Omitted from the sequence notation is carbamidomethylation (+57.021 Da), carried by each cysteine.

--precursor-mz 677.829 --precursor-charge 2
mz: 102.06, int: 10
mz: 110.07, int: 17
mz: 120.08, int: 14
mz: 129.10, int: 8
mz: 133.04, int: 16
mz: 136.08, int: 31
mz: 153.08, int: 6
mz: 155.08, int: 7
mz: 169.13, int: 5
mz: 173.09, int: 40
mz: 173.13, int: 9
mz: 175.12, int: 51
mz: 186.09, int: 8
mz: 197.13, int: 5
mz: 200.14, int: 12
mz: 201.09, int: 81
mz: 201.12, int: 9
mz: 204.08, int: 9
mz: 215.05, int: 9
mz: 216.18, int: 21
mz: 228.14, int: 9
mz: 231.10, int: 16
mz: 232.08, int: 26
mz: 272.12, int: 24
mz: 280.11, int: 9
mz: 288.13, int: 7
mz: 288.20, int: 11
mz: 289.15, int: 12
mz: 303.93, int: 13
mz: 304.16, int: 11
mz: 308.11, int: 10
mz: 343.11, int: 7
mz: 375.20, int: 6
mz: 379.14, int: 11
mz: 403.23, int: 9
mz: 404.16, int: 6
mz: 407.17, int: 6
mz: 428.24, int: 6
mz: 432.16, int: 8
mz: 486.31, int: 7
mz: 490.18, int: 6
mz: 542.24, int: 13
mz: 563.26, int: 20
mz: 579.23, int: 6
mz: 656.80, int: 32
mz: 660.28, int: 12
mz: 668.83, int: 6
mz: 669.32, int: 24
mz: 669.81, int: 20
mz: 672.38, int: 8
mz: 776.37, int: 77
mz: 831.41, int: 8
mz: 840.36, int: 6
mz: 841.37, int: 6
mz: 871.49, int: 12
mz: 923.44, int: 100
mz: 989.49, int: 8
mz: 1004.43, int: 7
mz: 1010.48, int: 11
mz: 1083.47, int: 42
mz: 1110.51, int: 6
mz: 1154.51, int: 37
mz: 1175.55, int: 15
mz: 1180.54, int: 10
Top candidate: ISGSSMTKEMQR
Chance of being right: 90%
Chemical formula: C53H95N17O20S2 | Bonds covered: 5 of 11 | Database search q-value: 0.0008 | Protein match: Uncharacterized protein C10orf62 homolog (Q80Y39) | Position in protein: 94-105 | Organism: Mus musculus | Measured neutral mass: 1353.643 Da
Peak identities: 175.12 -> y1 | 563.26 -> y4 | 923.44 -> y7 | 1010.48 -> y8 | 1154.51 -> y10 | 201.12 -> b2 | 1180.54 -> b11 | 173.13 -> a2 | 668.83 -> precursor-18^2 | 669.32 -> precursor-17^2 | 102.06 -> Imm-E
Likely also present: AEACFVNCVER [z=2] - 201.09 -> b2 | 272.12 -> b3 | 304.16 -> y2 | 403.23 -> y3 | 432.16 -> b4 | 579.23 -> b5 | 776.37 -> y6 | 1083.47 -> y8

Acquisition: This one is from Mus musculus. Sample details: genotype: wild type; health: healthy. The enzyme used for digestion was trypsin. Run on Q Exactive HF-X, fragmented with HCD.